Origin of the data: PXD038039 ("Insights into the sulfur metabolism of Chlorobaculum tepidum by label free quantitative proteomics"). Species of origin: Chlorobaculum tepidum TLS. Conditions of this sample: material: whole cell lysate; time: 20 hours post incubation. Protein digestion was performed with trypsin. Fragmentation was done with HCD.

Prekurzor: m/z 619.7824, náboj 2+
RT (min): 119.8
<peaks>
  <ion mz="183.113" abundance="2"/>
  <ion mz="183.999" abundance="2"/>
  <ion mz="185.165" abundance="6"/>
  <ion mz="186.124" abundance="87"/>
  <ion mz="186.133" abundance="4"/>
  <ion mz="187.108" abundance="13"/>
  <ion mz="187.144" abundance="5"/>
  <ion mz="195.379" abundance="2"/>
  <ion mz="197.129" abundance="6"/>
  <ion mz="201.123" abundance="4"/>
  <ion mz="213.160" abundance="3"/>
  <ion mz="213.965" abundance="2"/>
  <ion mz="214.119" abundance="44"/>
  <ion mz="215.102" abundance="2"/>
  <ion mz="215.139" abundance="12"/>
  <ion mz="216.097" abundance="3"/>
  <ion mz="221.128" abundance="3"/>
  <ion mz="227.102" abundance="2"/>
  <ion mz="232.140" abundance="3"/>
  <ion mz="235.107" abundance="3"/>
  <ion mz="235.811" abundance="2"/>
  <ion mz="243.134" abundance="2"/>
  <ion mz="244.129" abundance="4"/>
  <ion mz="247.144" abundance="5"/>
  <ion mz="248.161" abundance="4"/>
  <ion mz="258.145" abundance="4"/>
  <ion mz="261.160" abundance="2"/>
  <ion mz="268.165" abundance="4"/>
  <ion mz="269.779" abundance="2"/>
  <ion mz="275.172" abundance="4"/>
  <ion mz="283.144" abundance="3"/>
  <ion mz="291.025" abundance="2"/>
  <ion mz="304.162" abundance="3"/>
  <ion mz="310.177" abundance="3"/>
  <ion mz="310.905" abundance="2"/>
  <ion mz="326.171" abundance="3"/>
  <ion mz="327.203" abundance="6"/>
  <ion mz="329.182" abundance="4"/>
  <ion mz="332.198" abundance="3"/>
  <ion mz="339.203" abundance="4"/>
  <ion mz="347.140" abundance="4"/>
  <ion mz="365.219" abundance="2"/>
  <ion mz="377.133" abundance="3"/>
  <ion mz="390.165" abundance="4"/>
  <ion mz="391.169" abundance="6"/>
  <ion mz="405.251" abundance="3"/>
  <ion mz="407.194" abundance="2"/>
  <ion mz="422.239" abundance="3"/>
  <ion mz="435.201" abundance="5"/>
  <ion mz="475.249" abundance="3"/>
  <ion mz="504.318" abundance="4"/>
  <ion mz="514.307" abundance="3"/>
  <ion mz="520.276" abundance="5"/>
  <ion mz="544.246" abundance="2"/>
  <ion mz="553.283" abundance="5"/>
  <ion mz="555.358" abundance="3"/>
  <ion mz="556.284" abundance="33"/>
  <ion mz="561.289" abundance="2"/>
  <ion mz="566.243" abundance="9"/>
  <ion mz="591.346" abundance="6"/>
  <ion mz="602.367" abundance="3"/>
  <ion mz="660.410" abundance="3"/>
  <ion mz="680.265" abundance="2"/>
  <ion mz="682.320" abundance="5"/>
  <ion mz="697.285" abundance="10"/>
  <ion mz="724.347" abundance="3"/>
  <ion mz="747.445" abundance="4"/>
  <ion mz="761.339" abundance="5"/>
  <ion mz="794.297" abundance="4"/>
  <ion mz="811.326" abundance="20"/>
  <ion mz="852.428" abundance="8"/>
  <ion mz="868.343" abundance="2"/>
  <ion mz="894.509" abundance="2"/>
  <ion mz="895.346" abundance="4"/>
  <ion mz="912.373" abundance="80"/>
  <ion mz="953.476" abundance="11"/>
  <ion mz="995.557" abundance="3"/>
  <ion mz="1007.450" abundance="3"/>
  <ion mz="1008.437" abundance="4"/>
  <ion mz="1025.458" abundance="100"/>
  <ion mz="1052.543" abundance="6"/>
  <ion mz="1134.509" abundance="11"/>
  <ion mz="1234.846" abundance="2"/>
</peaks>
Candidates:
  NVITNMMMER [fairly confident]
Mods: none
Formula: C49H87N15O16S3
Matched intensity: 63%
Bond coverage: 7 of 9
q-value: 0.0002
Protein: Heterodisulfide reductase, subunit A (hdrA-1, Q8KE26)
Protein positions: 209-218
Taxon: Chlorobaculum tepidum
Precursor neutral mass: 1237.550 Da
Order not fixed by the main ion series: N1-V2, E9-R10
What each peak is:
185.17 → int(VI-CO)
186.12 → a2
187.14 → int(IT-CO)
197.13 → int(IT-H2O)
213.16 → int(VI)
214.12 → b2
215.14 → int(IT)
216.10 → int(TN)
304.16 → y2
310.18 → b3-NH3
327.20 → b3
329.18 → int(ITN)
347.14 → int(TNM)
377.13 → int(NMM)
435.20 → y3
566.24 → y4
697.29 → y5
794.30 → y6-NH3
811.33 → y6
895.35 → y7-NH3
912.37 → y7
1007.45 → y8-H2O
1008.44 → y8-NH3
1025.46 → y8